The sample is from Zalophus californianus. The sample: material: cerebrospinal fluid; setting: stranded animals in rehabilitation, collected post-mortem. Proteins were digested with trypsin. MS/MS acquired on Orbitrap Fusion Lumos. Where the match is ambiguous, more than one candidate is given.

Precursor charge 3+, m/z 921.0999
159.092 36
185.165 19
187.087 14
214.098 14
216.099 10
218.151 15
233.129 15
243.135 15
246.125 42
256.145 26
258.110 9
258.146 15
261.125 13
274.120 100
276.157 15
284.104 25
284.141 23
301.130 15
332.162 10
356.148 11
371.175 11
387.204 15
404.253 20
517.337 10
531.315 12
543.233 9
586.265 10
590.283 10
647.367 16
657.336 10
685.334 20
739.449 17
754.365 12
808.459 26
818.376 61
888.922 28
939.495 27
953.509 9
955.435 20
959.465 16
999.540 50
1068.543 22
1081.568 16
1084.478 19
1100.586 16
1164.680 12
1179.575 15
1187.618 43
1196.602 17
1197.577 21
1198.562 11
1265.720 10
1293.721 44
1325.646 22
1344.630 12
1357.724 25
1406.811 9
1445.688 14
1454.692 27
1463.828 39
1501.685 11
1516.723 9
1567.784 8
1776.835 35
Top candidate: WNPWSTNVPYATFIEHPMAGADEK - high
PTMs: none; Monoisotopic mass: 2760.2642 Da; Mass error: +4.9 ppm; Explained intensity: 30%; Backbone bonds with an ion: 11 of 23; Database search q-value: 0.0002; Source protein: Tumor protein p63-regulated gene 1-like protein (TPRG1L, A0A6J2C4F5); Species: Zalophus californianus; Observed mass: 2760.278 Da; Residues whose order the peaks leave open: W1-N2, P3-V8, P9-Y10, P17-M18, A19-D22, E23-K24
Assignments: imm. W = 159.092, y2-H2O = 258.146, y2 = 276.157, b2-NH3 = 284.104, b2 = 301.130, internal PYA = 332.162, internal PWS = 371.175, internal PWSTN = 586.265, y6 = 590.283, internal PWSTNV = 685.334, y8 = 818.376, y16++ = 888.922, y9 = 955.435, y10 = 1084.478, y11 = 1197.577, y12 = 1344.630, y13 = 1445.688, y14 = 1516.723, y16 = 1776.835